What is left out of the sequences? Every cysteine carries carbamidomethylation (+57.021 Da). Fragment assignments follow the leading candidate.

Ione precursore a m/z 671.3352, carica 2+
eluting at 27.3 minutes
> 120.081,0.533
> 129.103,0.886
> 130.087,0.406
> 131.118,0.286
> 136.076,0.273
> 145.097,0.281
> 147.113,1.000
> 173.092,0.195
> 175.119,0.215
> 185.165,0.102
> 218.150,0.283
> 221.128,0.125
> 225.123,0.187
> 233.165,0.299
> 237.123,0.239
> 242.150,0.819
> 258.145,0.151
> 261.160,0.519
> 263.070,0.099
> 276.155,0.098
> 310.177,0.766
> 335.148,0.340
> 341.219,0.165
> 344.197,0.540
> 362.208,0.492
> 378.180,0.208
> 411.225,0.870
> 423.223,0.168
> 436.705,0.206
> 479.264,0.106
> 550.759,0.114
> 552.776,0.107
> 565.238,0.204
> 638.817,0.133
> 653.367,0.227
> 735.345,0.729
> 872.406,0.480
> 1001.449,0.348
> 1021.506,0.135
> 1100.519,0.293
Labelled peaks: y1 +R 175.119 | y2 +C 335.148 | y4 +TE 565.238 | y6 +GI 735.345 | y7 +H 872.406 | y7²⁺ 436.705 | y8 +E 1001.449 | y9 +V 1100.519 | y9²⁺ 550.759 | b2 +LQ 242.150 | b3 +V 341.219 | b2-NH3 225.123
Suggested sequence: LQVEHGITECR
Confidence: secure
PTMs: only the fixed ones | Precursor error: +3.8 ppm | Intensity explained: 30% | Cleavages seen: 7 of 10 | Neutral mass: 1340.656 Da

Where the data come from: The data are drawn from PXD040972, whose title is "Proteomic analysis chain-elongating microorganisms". Sample conditions: organism: Clostridium kluyveri-dominated enrichment culture; material: cell pellet; medium: mineral medium. Protease: trypsin. MS2 spectra: HCD, acquired on Q Exactive.